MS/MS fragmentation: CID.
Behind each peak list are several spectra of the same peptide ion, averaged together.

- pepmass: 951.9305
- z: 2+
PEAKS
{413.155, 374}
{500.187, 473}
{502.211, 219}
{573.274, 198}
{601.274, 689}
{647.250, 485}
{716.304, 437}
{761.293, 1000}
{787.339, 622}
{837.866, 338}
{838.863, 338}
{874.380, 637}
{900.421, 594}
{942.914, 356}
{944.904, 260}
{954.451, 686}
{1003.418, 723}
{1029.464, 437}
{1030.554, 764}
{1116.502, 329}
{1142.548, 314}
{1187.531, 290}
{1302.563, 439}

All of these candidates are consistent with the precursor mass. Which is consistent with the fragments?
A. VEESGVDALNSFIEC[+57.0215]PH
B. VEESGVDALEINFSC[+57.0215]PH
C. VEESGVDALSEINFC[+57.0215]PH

B, peptide VEESGVDALEINFSC[+57.0215]PH.

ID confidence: 99%
Fragment matches:
mz,ion
413.155,y_3
500.187,y_4
502.211,b_5
573.274,a_6
601.274,b_6
647.250,y_5
716.304,b_7
761.293,y_6
787.339,b_8
837.866,y_15^2
874.380,y_7
900.421,b_9
942.914,parent-H2O^2
1003.418,y_8
1029.464,b_10
1116.502,y_9
1142.548,b_11
1187.531,y_10
1302.563,y_11